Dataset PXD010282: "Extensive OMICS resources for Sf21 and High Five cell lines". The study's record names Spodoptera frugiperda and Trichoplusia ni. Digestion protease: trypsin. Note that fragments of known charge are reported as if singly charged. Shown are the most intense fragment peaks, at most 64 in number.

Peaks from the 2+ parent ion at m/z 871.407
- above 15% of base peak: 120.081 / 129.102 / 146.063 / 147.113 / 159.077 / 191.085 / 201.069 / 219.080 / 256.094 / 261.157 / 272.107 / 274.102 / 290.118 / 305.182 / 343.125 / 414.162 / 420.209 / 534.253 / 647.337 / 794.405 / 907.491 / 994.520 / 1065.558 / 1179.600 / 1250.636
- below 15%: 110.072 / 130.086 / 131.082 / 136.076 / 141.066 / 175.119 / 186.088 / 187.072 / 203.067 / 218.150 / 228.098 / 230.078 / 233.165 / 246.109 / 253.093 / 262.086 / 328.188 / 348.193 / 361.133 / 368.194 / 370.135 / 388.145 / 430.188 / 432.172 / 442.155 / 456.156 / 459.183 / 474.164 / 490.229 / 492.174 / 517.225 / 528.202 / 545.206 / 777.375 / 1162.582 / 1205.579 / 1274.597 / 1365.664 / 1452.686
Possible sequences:
  MSASDANASIFLNDSAK	confident
Formula: C72H116N20O28S; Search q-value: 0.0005; Measured neutral mass: 1740.799 Da; Residues the ladder does not order: M1-S2
Ions assigned: y(7) = 794.405, y(9) = 994.520, b(3)-H2O = 272.107, y(5) = 534.253, y(6) = 647.337, y(10) = 1065.558, b(2)-H2O = 201.069, y(11) = 1179.600, b(2) = 219.080, y(3) = 305.182, y(4) = 420.209, y(8) = 907.491, a(2) = 191.085, SA internal = 159.077, ASD internal = 274.102, y(1) = 147.113, y(1)-H2O = 129.102, y(12) = 1250.636, ASD-H2O internal = 256.094, b(3) = 290.118, immonium F = 120.081, b(6)-H2O = 545.206, b(5) = 492.174, AN internal = 186.088, b(5)-H2O = 474.164, y(2) = 218.150, SA-CO internal = 131.082, SASD internal = 361.133, FLND internal = 490.229, SIF internal = 348.193, y(1)-NH3 = 130.086, SD internal = 203.067, y(11)-NH3 = 1162.582, SAS internal = 246.109, y(5)-NH3 = 517.225, SAS-H2O internal = 228.098, SDAN internal = 388.145, y(13) = 1365.664, y(14) = 1452.686, SA-H2O internal = 141.066, y(7)-NH3 = 777.375, DA internal = 187.072, ND internal = 230.078